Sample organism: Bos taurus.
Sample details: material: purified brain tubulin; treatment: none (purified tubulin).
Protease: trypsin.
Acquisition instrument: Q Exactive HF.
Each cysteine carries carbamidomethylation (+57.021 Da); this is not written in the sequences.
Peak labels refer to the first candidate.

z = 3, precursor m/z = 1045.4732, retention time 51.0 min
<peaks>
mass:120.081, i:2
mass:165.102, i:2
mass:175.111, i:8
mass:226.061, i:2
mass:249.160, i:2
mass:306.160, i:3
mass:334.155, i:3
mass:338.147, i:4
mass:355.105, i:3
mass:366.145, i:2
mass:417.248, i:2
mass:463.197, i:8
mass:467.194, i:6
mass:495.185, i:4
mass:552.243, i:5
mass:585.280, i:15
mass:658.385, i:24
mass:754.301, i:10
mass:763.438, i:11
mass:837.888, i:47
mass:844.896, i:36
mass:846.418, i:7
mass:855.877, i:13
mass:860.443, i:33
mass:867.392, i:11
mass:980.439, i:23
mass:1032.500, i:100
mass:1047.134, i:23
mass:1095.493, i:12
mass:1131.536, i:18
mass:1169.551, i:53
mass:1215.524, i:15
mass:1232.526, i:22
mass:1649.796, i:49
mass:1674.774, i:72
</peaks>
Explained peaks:
  417.248 y_3
  658.385 y_5
  860.443 y_7
  1032.500 y_9
  1169.551 y_10
  585.280 y_10^2
  1674.774 y_15
  837.888 y_15^2
  980.439 y_18^2
  366.145 b_2
  495.185 b_3
  1232.526 b_10
  338.147 a_2
  467.194 a_3
  120.081 F immonium
Sequence: FW(+31.99)EVISDEHGIDPTGSYHGDSDLQLER 30%